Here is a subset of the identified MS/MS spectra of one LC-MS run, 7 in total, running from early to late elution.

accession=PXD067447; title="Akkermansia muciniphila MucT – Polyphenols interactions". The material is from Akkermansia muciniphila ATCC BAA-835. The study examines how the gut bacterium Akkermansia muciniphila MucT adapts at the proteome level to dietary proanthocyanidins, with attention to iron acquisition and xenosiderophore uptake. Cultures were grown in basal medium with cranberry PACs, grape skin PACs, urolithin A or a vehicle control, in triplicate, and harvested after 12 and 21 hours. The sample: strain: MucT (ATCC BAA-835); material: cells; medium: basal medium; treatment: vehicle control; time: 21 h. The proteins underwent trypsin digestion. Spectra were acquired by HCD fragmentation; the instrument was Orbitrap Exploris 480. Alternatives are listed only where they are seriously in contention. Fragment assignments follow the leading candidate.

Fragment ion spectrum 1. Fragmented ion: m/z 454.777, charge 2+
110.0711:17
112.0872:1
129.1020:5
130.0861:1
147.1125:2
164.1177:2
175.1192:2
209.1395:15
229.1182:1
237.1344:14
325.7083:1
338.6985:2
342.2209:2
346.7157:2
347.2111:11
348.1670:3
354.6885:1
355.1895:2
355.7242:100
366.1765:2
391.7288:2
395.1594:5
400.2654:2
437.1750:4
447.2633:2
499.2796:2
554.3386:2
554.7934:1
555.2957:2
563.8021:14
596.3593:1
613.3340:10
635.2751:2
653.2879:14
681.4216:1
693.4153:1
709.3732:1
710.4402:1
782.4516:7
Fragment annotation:
  110.0711 immonium H
  112.0872 immonium R-NH3
  129.1020 y1-H2O
  130.0861 y1-NH3
  147.1125 y1
  681.4216 y6
Peptide call: GGIIRHGAK
Certainty: probable, 90%
PTMs: none
Protein: Carboxyl transferase (Amuc_0201, B2UM96)
Species: Akkermansia muciniphila
Order not shown by the fragments: G1-I3, I4-A8
Likely co-fragmented peptide: HVEATDPGRKPR (3+), giving y1 175.1192, b2 237.1344, b3 366.1765, y3 400.2654, b6 653.2879, y6 710.4402

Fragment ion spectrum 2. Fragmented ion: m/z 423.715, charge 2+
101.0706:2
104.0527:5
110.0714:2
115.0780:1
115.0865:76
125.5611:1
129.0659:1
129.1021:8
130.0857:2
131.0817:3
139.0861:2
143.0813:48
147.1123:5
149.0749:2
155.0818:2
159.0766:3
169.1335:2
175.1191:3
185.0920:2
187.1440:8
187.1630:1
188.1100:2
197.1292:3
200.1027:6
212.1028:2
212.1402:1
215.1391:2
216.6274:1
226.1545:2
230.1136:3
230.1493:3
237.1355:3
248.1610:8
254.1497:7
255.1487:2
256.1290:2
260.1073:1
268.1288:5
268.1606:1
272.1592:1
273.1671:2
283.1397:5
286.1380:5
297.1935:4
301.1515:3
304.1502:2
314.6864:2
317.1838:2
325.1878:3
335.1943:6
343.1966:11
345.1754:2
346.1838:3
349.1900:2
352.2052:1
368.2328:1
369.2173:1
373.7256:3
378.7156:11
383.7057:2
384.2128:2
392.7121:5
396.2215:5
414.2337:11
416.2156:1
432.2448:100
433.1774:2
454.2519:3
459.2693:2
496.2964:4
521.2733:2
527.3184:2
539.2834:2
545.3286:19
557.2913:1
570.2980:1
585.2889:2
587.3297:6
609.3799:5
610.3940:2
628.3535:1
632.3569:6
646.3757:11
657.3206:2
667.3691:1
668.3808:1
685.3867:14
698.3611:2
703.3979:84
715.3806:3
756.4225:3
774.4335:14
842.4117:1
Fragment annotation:
  101.0706 immonium Q
  104.0527 immonium M
  175.1191 y1
  260.1073 b2
  346.1838 y3
  459.2693 y4
  570.2980 y5-NH3
  587.3297 y5
  698.3611 y6-NH3
  715.3806 y6
Peptide call: MQQLGNR
Certainty: probable, 90%
PTMs: none
Protein: DNA repair protein RecN (Amuc_0877, B2UQH5)
Species: Akkermansia muciniphila
Order not shown by the fragments: G5-N6
Likely co-fragmented peptide: AAGTLPSTK (2+), giving b2 143.0813, y1 147.1123, b3 200.1027, y2 248.1610, b4 301.1515, y3 335.1943, b5 414.2337, y4 432.2448, y5 545.3286, y6 646.3757, y7 703.3979, y8 774.4335

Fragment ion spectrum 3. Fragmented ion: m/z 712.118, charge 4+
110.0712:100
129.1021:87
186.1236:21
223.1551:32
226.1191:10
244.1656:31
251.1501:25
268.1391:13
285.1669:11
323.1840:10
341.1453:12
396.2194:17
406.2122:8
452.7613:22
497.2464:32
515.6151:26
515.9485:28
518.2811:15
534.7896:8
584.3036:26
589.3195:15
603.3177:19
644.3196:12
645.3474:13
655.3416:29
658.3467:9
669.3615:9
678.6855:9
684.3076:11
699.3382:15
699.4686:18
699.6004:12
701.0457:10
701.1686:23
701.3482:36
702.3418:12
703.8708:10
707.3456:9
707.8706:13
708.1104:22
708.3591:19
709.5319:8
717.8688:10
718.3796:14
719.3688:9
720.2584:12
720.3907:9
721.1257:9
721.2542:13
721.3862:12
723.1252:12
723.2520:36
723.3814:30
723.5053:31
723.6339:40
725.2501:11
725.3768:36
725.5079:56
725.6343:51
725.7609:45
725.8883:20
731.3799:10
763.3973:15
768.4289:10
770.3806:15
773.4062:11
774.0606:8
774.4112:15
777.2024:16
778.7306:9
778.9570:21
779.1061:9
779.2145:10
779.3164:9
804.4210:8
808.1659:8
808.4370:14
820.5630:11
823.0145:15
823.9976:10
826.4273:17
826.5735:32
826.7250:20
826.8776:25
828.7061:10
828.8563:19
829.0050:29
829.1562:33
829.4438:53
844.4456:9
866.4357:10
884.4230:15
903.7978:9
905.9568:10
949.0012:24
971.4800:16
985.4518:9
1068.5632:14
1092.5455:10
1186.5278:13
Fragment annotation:
  110.0712 immonium H
  129.1021 y1-H2O
  223.1551 a2
  244.1656 y2
  251.1501 b2
  323.1840 b5-H2O 2+
  341.1453 PNE internal
  396.2194 b7 2+
  452.7613 b8 2+
  518.2811 b9 2+
  584.3036 y5
  655.3416 y6
  707.8706 parent-NH3 4+
  720.3907 b6
  770.3806 y7
  773.4062 b7-H2O
  774.0606 y22 3+
  774.4112 b7-NH3
  884.4230 y8
  905.9568 y17 2+
  971.4800 y18 2+
  985.4518 y9
  1186.5278 y11
Peptide call: HIFKHGALMTGKPQISNTNDAPNEPK
Certainty: confident, 99%
PTMs: none
Protein: Alpha-1,3-galactosidase A (glaA, B2UL12)
Species: Akkermansia muciniphila
Order not shown by the fragments: H1-I2, F3-K4, H5-G6, T10-I15, S16-N17, P22-E24, P25-K26

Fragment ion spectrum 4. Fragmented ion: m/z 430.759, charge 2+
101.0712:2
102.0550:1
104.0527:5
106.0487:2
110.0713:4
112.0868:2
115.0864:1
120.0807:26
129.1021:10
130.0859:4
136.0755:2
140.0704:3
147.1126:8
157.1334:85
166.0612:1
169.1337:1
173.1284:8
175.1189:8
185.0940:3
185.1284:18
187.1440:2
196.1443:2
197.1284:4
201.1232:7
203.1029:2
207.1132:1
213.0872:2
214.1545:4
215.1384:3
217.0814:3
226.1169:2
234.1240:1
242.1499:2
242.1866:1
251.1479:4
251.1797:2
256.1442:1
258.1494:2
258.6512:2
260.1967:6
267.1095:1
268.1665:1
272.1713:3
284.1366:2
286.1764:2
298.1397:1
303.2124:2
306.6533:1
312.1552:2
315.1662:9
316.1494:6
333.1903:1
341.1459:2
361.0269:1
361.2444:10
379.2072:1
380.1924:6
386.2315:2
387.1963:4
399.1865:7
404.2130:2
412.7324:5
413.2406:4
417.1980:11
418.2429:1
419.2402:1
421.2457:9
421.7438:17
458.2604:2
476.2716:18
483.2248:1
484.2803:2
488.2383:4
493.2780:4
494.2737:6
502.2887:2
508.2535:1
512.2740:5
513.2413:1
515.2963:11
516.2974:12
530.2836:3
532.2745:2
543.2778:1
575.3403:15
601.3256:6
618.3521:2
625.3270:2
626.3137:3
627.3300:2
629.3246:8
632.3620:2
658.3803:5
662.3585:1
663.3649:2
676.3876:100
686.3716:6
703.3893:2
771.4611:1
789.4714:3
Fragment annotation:
  129.1021 y1-H2O
  130.0859 y1-NH3
  147.1126 y1
  157.1334 a2
  173.1284 TV-CO internal
  185.1284 b2
  187.1440 IT-CO internal
  197.1284 IT-H2O internal
  201.1232 TV internal
  215.1384 IT internal
  217.0814 DT internal
  242.1866 y2-H2O
  260.1967 y2
  268.1665 b3-H2O
  286.1764 b3
  298.1397 TVD-H2O internal
  316.1494 TVD internal
  361.2444 y3
  386.2315 y7-H2O 2+
  417.1980 TVDT internal
  458.2604 y4-H2O
  476.2716 y4
  575.3403 y5
  658.3803 y6-H2O
  676.3876 y6
  771.4611 y7-H2O
  789.4714 y7
Peptide call: AITVDTLK
Certainty: confident, 99%
PTMs: none
Protein: tRNA pseudouridine synthase B (truB, B2UQ50)
Species: Akkermansia muciniphila
Order not shown by the fragments: none
Likely co-fragmented peptide: LHELMFPDRK (3+), giving b2 251.1479, y2 303.2124, b3 380.1924, y3 418.2429, b4 493.2780, y4 515.2963, y5 662.3585

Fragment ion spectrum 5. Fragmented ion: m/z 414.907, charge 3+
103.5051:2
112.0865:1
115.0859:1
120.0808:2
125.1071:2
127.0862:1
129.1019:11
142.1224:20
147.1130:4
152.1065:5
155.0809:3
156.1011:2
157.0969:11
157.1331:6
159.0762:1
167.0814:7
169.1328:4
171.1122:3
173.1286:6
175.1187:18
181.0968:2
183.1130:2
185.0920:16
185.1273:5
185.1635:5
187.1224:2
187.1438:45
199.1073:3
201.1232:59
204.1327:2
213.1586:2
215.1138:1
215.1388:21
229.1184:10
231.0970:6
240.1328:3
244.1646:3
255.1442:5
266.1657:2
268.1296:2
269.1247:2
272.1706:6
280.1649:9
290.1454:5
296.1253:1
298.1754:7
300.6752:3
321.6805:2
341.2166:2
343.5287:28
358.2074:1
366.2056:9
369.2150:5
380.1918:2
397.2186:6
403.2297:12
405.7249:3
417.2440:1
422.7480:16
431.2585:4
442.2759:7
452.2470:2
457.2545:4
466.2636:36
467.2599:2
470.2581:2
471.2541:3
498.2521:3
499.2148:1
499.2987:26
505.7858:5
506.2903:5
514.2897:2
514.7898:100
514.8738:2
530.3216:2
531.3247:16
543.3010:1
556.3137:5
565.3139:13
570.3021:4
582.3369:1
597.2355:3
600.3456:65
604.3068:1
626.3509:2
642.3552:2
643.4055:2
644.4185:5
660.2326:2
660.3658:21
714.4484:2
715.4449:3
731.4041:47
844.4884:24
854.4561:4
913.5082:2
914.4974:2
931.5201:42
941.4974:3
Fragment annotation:
  112.0865 immonium R-NH3
  157.0969 PS-CO internal
  157.1331 LA-CO internal
  167.0814 PS-H2O internal
  171.1122 TP-CO internal
  173.1286 SL-CO internal
  175.1187 y1
  181.0968 TP-H2O internal
  183.1130 SL-H2O internal
  185.0920 PS internal
  185.1273 LA internal
  187.1438 a2
  199.1073 TP internal
  201.1232 SL internal
  215.1388 b2
  229.1184 LD internal
  266.1657 y4 2+
  280.1649 PSL-H2O internal
  290.1454 y2
  298.1754 PSL internal
  321.6805 y5-H2O 2+
  343.5287 y9 3+
  366.2056 y6 2+
  369.2150 PSLA internal
  403.2297 y3
  422.7480 y7 2+
  457.2545 y8-H2O 2+
  466.2636 y8 2+
  498.2521 PSLAE internal
  505.7858 y9-H2O 2+
  506.2903 y9-H2O 2+ 13C
  514.7898 y9 2+
  531.3247 y4
  556.3137 y10-H2O 2+
  565.3139 y10 2+
  626.3509 PSLAEK internal
  642.3552 y5-H2O
  660.3658 y5
  731.4041 y6
  844.4884 y7
  913.5082 y8-H2O
  914.4974 y8-NH3
  931.5201 y8
Peptide call: ITPSLAEKLDR
Certainty: confident, 99%
PTMs: none
Protein: GreA/GreB family elongation factor (Amuc_0531, B2UNZ9)
Species: Akkermansia muciniphila
Order not shown by the fragments: none

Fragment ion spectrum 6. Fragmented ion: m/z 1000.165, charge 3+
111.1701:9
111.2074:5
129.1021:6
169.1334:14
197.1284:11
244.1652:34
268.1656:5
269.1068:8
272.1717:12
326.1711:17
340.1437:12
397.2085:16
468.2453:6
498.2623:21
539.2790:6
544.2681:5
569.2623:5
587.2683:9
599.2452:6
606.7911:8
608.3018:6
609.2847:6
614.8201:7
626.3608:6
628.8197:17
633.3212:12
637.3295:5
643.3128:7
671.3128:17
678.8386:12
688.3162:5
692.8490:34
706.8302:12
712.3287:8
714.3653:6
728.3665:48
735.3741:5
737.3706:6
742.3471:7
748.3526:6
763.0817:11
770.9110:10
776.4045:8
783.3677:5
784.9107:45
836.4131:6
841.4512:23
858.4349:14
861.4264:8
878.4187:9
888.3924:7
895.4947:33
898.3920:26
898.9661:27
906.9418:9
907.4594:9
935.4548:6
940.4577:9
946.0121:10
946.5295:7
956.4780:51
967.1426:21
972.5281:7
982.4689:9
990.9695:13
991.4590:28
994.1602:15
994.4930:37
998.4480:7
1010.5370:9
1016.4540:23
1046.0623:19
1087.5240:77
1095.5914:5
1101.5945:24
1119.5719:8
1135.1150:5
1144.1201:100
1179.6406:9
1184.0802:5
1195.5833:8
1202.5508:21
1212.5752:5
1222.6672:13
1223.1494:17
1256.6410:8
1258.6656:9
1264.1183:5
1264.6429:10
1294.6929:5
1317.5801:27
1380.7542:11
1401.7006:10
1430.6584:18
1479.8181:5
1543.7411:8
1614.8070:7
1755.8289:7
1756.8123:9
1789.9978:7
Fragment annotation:
  169.1334 a2
  197.1284 b2
  269.1068 MH internal
  340.1437 MHA internal
  544.2681 y9 2+
  609.2847 b6
  628.8197 b12 2+
  633.3212 y5
  692.8490 b13 2+
  706.8302 y12-H2O 2+
  728.3665 b14 2+
  748.3526 y6
  776.4045 b15-NH3 2+
  784.9107 b15 2+
  836.4131 b8
  841.4512 b16 2+
  861.4264 y7
  898.9661 b17 2+
  940.4577 y16 2+
  956.4780 b18 2+
  967.1426 y26 3+
  994.1602 parent-H2O 3+
  994.4930 parent-NH3 3+
  1087.5240 y9
  1119.5719 b11
  1202.5508 y10
  1256.6410 b12
  1264.1183 y22 2+
  1317.5801 y11
  1430.6584 y12
  1543.7411 y13
  1614.8070 y14
Peptide call: VPSGMHARPSVHQALLDDPELDEEISR
Certainty: confident, 99%
PTMs: none
Protein: 3'-phosphate/5'-hydroxy nucleic acid ligase (Amuc_0909, B2UQK6)
Species: Akkermansia muciniphila
Order not shown by the fragments: S3-M5, A7-R8, P9-V11, P19-E20, E23-R27

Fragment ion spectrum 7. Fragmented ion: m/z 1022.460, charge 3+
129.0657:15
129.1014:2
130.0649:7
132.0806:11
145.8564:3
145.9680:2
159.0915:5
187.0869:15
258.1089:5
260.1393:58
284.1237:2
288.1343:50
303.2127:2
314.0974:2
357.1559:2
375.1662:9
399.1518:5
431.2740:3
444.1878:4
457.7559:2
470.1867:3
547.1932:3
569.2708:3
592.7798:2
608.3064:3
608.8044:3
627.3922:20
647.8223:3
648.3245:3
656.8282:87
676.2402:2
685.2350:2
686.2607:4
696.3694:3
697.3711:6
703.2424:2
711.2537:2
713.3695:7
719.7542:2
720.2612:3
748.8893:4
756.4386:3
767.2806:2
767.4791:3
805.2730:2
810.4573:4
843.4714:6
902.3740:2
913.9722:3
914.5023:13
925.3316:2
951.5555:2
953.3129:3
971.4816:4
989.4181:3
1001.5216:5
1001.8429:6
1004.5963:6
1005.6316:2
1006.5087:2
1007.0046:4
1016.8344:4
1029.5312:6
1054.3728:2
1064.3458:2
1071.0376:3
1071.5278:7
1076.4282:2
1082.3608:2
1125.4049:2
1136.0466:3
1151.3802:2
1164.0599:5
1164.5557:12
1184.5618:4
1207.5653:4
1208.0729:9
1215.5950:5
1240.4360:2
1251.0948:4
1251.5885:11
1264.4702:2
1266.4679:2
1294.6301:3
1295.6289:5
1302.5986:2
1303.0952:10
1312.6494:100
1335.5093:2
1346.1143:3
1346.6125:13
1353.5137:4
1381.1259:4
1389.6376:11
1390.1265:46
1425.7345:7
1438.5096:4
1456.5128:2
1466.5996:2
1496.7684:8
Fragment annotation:
  129.1014 y1-H2O
  159.0915 immonium W
  260.1393 a2
  284.1237 PGE internal
  288.1343 b2
  303.2127 y2
  357.1559 b3-H2O
  375.1662 b3
  399.1518 PGED internal
  431.2740 y3
  444.1878 b4-H2O
  457.7559 y8 2+
  470.1867 PGEDA internal
  547.1932 b5-H2O
  608.3064 y11 2+
  608.8044 y11 2+ 13C
  627.3922 y5
  647.8223 y12-H2O 2+
  648.3245 y12-NH3 2+
  656.8282 y12 2+
  713.3695 y13 2+
  748.8893 y14 2+
  756.4386 y6
  843.4714 y7
  914.5023 y8
  925.3316 b9
  1006.5087 y19 2+
  1007.0046 y19 2+ 13C
  1029.5312 y9
  1054.3728 b10
  1071.0376 y20 2+
  1125.4049 b11
  1164.0599 y22 2+
  1164.5557 y22 2+ 13C
  1207.5653 y23 2+
  1208.0729 y23 2+ 13C
  1215.5950 y11
  1240.4360 b12
  1251.0948 y24 2+
  1294.6301 y12-H2O
  1295.6289 y12-NH3
  1302.5986 y25 2+
  1312.6494 y12
  1346.1143 y26 2+
  1381.1259 y27-NH3 2+
  1389.6376 y27 2+
  1425.7345 y13
  1438.5096 b14-H2O
  1456.5128 b14
  1496.7684 y14
Peptide call: TWSSCSSGEEADESIAIPGEDASEPVQRK
Certainty: confident, 99%
PTMs: none
Protein: Uncharacterized protein (Amuc_0513, B2UNY1)
Species: Akkermansia muciniphila
Order not shown by the fragments: T1-W2, G8-E9, E13-S14, G19-E20, P25-V26, R28-K29